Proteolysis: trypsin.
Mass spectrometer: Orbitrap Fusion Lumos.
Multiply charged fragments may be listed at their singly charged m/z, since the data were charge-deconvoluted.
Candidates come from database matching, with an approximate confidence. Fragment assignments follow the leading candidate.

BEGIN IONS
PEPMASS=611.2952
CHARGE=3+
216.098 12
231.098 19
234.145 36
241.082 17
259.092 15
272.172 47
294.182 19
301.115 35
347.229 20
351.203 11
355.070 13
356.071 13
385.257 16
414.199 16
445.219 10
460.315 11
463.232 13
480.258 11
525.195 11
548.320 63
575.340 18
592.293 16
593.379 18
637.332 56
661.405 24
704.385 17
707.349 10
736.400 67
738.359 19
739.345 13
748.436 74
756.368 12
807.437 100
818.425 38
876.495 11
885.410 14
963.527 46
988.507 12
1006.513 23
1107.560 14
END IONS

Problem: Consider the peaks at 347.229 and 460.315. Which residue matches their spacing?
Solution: The gap amounts to 113.086; the matching residue is leucine or isoleucine (L/I) at residue mass 113.084.

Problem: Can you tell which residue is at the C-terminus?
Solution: Lysine, i.e. K.

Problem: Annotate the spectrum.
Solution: [(234.145, "y2 +SK"), (347.229, "y3 +I"), (460.315, "y4 +I"), (575.340, "y5 +D"), (704.385, "y6 +E"), (818.425, "y7 +N"), (480.258, "b4"), (756.368, "b6 +FE"), (885.410, "b7 +E"), (463.232, "b4-NH3"), (738.359, "b6-H2O"), (739.345, "b6-NH3")]

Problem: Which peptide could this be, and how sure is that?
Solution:
  QIHTFEEENEDIISK (0.99)

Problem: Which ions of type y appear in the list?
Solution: y2, y3, y4, y5, y6 and y7.

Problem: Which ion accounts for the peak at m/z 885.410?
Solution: The peak at m/z 885.410 comes from b7, that is, the first 7 residues (QIHTFEE), charge 1+.

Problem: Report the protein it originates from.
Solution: Ubiquitin ligase-binding protein BUL2 (BUL2, Q03758), residues 800 to 814.